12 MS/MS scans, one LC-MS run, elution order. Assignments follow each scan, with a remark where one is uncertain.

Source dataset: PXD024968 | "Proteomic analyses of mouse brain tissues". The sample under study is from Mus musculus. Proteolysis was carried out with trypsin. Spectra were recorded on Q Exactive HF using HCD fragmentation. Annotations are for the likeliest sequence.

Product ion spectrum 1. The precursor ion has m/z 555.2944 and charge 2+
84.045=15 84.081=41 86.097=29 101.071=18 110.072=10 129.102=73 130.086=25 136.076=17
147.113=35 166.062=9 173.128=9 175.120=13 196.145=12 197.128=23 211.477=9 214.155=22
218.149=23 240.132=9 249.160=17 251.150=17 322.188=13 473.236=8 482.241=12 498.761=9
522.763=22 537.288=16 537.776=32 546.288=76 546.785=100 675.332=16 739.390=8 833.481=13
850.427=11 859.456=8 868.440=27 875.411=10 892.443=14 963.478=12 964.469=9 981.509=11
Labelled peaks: {"84.045": "Imm-E-H2O", "84.081": "Imm-K-NH3", "86.097": "Imm-L/I", "101.071": "a1+", "129.102": "y1-H2O+", "130.086": "y1-NH3+", "147.113": "y1+", "214.155": "a2+", "218.149": "y2+", "473.236": "b8-H2O++", "482.241": "b8++", "546.288": "precursor-H2O++", "546.785": "precursor-NH3++", "739.390": "y6+", "850.427": "y7-H2O+", "868.440": "y7+", "875.411": "b7-NH3+", "892.443": "b7+", "963.478": "b8+", "981.509": "y8+"}
Candidate: QLEEEIKAK with a sodium ion in place of a proton (+21.982 Da); the site is not settled
Confidence: probable
Protein match: Myosin-1 (Myh1, Q5SX40) | Location: 1325-1333 | Measured neutral mass: 1108.574 Da

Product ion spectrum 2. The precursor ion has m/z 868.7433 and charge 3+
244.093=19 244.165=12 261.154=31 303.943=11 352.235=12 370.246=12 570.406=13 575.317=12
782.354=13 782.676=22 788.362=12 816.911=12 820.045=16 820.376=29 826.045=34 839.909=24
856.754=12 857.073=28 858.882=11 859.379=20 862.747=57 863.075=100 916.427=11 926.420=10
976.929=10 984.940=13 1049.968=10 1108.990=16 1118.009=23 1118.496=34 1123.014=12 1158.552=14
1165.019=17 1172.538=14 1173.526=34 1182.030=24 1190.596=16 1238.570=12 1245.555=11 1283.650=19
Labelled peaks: {"261.154": "y2+", "352.235": "b3-H2O+", "370.246": "b3+", "575.317": "y5+", "826.045": "y21+++", "858.882": "b14++", "859.379": "b14++ 13C", "862.747": "precursor-H2O+++", "863.075": "precursor-NH3+++", "916.427": "b7+", "984.940": "y17++", "1049.968": "b18-H2O++", "1108.990": "y19-H2O++", "1118.009": "y19++", "1123.014": "b19++", "1172.538": "b20++", "1173.526": "y20-NH3++", "1182.030": "y20++", "1238.570": "y21++", "1245.555": "b10+"}
Candidate: KIQHELEEAEERADIAESQVNK + a calcium ion in place of two protons (+37.947 Da) (site open)
Confidence: outside chance
Other candidates: KLQHELEEAEERADIAESQVNK, carrying a calcium ion in place of two protons (+37.947 Da) at an undetermined site (outside chance)
The sequence fits with Ile and with Leu.
Measured neutral mass: 2603.208 Da

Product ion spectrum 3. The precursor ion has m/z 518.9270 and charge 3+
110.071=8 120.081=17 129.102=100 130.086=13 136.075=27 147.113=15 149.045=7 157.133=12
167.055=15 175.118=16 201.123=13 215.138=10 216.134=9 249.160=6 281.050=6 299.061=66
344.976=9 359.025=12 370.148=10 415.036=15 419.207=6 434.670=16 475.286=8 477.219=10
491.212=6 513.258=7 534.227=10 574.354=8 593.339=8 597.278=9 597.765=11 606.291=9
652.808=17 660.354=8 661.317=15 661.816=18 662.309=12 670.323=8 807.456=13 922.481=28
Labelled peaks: {"129.102": "y1-H2O+", "130.086": "y1-NH3+", "147.113": "y1+", "216.134": "b2+", "370.148": "b6++", "434.670": "b7++", "475.286": "y4+", "491.212": "b8++", "574.354": "y5+", "606.291": "y10++", "661.317": "y11-H2O++", "661.816": "y11-NH3++", "670.323": "y11++"}
Candidate: SKQLEDELVSLQK with a calcium ion in place of two protons (+37.947 Da) (unlocalised)
Confidence: probable
Protein match: Tropomyosin alpha-1 chain (Tpm1, P58771) | Location: 36-48 | Measured neutral mass: 1553.759 Da

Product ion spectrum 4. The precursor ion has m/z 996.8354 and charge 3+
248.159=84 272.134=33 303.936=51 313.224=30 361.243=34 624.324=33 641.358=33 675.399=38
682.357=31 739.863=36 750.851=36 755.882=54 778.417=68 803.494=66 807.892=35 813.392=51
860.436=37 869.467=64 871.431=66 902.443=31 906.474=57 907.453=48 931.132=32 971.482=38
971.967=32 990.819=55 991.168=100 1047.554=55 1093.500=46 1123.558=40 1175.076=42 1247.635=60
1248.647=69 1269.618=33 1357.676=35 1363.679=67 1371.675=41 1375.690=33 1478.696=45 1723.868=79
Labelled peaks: {"248.159": "y2+", "313.224": "b3+", "361.243": "y3+", "624.324": "b6-NH3+", "641.358": "b6+", "675.399": "y6+", "682.357": "b12++", "739.863": "b13++", "755.882": "y13++", "778.417": "b7+", "803.494": "y7+", "813.392": "y14++", "860.436": "b15++", "906.474": "b8+", "971.482": "b17++", "990.819": "precursor-H2O+++", "991.168": "precursor-NH3+++", "1047.554": "y9+", "1093.500": "b19++", "1248.647": "b11+", "1269.618": "y11+", "1363.679": "b12+", "1478.696": "b13+"}
Candidate: KALQEAHQQTLDDLQAEEDKVNTLTK with a sodium ion in place of a proton (+21.982 Da); the site is not settled
Confidence: probable
Measured neutral mass: 2987.484 Da

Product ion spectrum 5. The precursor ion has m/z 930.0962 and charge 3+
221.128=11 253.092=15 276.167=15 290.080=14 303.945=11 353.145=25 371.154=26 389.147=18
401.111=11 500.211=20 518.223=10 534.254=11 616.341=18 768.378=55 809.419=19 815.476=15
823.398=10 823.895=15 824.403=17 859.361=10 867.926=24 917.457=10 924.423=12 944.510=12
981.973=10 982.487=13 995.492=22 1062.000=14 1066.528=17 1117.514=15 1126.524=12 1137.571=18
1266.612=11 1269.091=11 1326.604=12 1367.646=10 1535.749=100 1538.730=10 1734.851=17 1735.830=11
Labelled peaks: {"276.167": "y2+", "290.080": "internal-C(+57.02)E", "371.154": "b4-H2O+", "389.147": "internal-C(+57.02)EV", "518.223": "b5-H2O+", "534.254": "y4+", "768.378": "y13++", "809.419": "y6+", "823.398": "y14-H2O++", "823.895": "y14-NH3++", "824.403": "y14-NH3++ 13C", "867.926": "y15++", "917.457": "y16++", "981.973": "y17++", "995.492": "y7+", "1062.000": "y18++", "1066.528": "y8+", "1117.514": "y19-NH3++", "1137.571": "y9+", "1266.612": "y10+", "1367.646": "y11+", "1535.749": "y13+", "1734.851": "y15+"}
Candidate: ESATFQC(+57.02)EVAQPATEAAWFKEETR at M+2
Confidence: favoured
Other candidates: ESATFQ(+0.98)C(+57.02)EVAQPATEAAWFKEETR at M+1 (outside chance)
The 1 Da shift has two readings: isotope or deamidation.
Protein match: Obscurin (Obscn, A2AAJ9) | Location: 346-369 | Measured neutral mass: 2787.267 Da (M+2 peak)

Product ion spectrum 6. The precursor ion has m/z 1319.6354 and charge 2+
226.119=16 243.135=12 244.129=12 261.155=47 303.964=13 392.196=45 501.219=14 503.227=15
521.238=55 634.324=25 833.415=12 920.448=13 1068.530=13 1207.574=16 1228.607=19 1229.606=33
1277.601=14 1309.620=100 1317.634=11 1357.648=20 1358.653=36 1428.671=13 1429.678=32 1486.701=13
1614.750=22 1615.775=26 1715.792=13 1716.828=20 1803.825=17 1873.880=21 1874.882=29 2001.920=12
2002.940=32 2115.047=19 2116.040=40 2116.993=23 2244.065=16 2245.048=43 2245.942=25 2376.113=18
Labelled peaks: {"243.135": "b2+", "244.129": "y2-NH3+", "261.155": "y2+", "501.219": "b4+", "1068.530": "y20++", "1228.607": "b10+", "1229.606": "b10+ 13C", "1309.620": "precursor-H2O++", "1357.648": "b11+", "1358.653": "b11+ 13C", "1428.671": "b12+", "1429.678": "b12+ 13C", "2376.113": "b22+"}
Candidate: ELEEISERLEEAGGATSAQVEM(+15.99)NK at M+2
Confidence: favoured
Measured neutral mass: 2637.256 Da (M+2 peak)

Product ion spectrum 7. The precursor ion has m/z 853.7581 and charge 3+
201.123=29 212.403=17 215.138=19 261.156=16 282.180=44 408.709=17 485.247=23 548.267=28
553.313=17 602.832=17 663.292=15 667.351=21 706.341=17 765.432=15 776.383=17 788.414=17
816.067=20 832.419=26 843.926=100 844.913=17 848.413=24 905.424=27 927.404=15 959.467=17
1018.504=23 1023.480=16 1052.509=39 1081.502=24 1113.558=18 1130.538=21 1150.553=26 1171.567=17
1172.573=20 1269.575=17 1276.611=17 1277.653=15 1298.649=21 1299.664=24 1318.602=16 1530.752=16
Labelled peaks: nothing assigned
Candidate: none found
Measured neutral mass: 2558.252 Da

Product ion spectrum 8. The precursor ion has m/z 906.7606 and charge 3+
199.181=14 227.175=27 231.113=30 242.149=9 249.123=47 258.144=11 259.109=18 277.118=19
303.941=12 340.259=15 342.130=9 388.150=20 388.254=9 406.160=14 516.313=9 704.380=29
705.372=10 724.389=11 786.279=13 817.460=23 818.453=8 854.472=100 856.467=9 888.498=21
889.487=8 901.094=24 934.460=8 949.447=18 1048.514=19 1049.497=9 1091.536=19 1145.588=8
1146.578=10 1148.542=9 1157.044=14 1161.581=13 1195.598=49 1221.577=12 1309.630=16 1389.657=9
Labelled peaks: {"242.149": "internal-LQ", "249.123": "a2+", "258.144": "y2-NH3+", "259.109": "b2-H2O+", "277.118": "b2+", "388.150": "b3-H2O+", "388.254": "y3+", "406.160": "b3+", "516.313": "y4+", "704.380": "y6+", "817.460": "y7+", "888.498": "y8+", "901.094": "precursor-NH3+++", "934.460": "y16++", "1091.536": "y19++", "1145.588": "y10+", "1148.542": "y20-NH3++", "1157.044": "y20++", "1221.577": "y21++"}
Candidate: EFEMSNLQSKIEDEQALGMQLQK plus a sodium ion in place of a proton (+21.982 Da), site not determined
Confidence: uncertain
Measured neutral mass: 2717.260 Da

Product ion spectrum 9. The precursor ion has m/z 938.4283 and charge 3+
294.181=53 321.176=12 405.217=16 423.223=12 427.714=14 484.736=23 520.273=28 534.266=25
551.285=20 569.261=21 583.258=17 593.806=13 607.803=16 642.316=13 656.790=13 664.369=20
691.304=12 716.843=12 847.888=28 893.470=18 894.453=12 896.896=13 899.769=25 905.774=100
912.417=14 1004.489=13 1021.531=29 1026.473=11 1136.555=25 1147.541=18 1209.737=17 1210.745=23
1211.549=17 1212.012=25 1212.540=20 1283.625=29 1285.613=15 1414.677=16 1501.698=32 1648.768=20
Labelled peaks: {"294.181": "y2+", "321.176": "b6++", "405.217": "y3-H2O+", "423.223": "y3+", "427.714": "b9-H3PO4++", "484.736": "b10-H3PO4++", "551.285": "y4+", "583.258": "b11++", "607.803": "b12-H3PO4++", "642.316": "y10++", "656.790": "b12++", "664.369": "y5+", "691.304": "b13-H2O++", "716.843": "b14-H3PO4++", "847.888": "b16-H3PO4++", "893.470": "y7+", "905.774": "precursor-H3PO4+++", "1021.531": "y8+", "1026.473": "b19-H3PO4++", "1136.555": "y9+", "1283.625": "y10+", "1414.677": "y11+", "1501.698": "y12+", "1648.768": "y13+"}
Candidate: RRAGAEGSS(+79.97)NVFSMFDQTQIQEFK
Confidence: favoured
Other candidates: RRAGAEGS(+79.97)SNVFSMFDQTQIQEFK (outside chance)
The peaks do not settle the modification site.
Protein match: Myosin regulatory light chain 11 (Myl11, P97457) | Location: 8-31 | Measured neutral mass: 2812.263 Da

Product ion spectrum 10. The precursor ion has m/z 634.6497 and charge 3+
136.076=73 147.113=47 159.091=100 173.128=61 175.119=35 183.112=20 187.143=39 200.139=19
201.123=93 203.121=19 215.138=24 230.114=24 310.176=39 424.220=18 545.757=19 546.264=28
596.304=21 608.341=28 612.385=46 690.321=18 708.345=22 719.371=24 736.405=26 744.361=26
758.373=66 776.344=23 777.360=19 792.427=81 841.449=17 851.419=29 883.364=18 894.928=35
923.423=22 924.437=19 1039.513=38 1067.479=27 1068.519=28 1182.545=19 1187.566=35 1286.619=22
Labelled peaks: {"136.076": "Imm-Y", "147.113": "y1+", "159.091": "Imm-W", "173.128": "a2+", "183.112": "b2-H2O+", "201.123": "b2+", "230.114": "internal-TQ", "310.176": "y2+", "424.220": "y3+", "608.341": "y5+", "719.371": "y6-NH3+", "736.405": "y6+", "758.373": "y13++", "851.419": "y14++", "894.928": "y15++", "1067.479": "b9+", "1187.566": "y10+"}
Candidate: LSWTQVSNEVQALNYK and a sodium ion in place of a proton (+21.982 Da), position not fixed by the fragments
Confidence: probable
Protein match: Titin (Ttn, A2ASS6) | Location: 26636-26651 | Measured neutral mass: 1900.927 Da

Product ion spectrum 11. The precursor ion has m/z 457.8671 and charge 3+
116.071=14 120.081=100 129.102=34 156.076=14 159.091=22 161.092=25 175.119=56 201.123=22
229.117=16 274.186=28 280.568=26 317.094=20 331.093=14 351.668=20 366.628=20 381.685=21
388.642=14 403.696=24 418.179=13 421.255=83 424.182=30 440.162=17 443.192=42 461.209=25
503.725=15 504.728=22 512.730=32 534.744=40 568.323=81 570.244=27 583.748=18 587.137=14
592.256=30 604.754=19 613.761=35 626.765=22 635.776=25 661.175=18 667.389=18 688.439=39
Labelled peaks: {"120.081": "Imm-F", "161.092": "a2+", "175.119": "y1+", "201.123": "internal-TV", "274.186": "y2+", "421.255": "y3+", "424.182": "y10+++", "461.209": "y7++", "534.744": "y8++", "568.323": "y4+", "583.748": "y9-NH3++", "592.256": "y9++", "626.765": "y10-H2O++", "635.776": "y10++", "667.389": "y5+"}
Candidate: TSDFDTVFFVR + a calcium ion in place of two protons (+37.947 Da) (site open)
Confidence: probable
Protein match: Myosin-binding protein C, fast-type (Mybpc2, Q5XKE0) | Location: 885-895 | Measured neutral mass: 1370.579 Da

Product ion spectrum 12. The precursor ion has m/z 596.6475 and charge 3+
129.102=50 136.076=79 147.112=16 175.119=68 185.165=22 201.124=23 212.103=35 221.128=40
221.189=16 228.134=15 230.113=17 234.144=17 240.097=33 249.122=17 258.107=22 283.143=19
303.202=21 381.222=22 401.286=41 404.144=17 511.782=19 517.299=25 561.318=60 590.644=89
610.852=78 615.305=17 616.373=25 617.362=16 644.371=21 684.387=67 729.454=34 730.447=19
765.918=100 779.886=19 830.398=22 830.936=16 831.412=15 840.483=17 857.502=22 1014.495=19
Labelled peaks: {"136.076": "Imm-Y", "175.119": "y1+", "230.113": "a2+", "240.097": "b2-H2O+", "258.107": "b2+", "381.222": "y6-H2O++", "401.286": "y3+", "404.144": "b3-NH3+", "511.782": "y9++", "561.318": "y10++", "590.644": "precursor-H2O+++", "610.852": "y11++", "684.387": "y12++", "765.918": "y13++"}
Candidate: QEYFVVAATLQDIIR and a sodium ion in place of a proton (+21.982 Da), position not fixed by the fragments
Confidence: probable
Measured neutral mass: 1786.921 Da